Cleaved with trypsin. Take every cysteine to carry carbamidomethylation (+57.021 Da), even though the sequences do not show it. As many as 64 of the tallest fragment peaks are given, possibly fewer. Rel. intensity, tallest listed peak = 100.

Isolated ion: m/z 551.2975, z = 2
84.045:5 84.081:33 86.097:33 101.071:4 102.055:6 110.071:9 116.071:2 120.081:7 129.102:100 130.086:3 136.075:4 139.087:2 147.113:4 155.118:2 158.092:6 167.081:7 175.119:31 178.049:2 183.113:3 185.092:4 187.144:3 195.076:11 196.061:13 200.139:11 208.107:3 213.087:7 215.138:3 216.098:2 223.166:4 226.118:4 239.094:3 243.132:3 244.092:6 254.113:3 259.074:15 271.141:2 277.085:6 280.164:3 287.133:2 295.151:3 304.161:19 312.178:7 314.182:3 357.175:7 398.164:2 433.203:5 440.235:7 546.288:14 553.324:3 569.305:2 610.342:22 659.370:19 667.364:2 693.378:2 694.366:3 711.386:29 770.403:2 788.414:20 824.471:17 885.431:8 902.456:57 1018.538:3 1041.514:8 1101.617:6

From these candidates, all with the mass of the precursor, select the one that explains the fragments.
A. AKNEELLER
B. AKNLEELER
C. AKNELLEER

C, i.e. AKNELLEER. b and y ions matched in the spectrum: 7 for A, 7 for B and 9 for C.

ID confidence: high, 99%
Fragment assignments:
imm(E-H2O): 84.045
imm(K-NH3): 84.081
imm(L/I): 86.097
imm(E): 102.055
y1-NH3: 158.092
y1: 175.119
b2-NH3: 183.113
b2: 200.139
y2-NH3: 287.133
y2: 304.161
b3: 314.182
int(NEL): 357.175
y3: 433.203
y4: 546.288
y5: 659.370
y6-H2O: 770.403
y6: 788.414
y7-NH3: 885.431
y7: 902.456
Probably mixed in: EM[Oxidation]LTGLQHR, 2+, precursor 550.78. Ions: b2 277.085, y2 312.178, y3 440.235, y5 610.342, y6 711.386, y7 824.471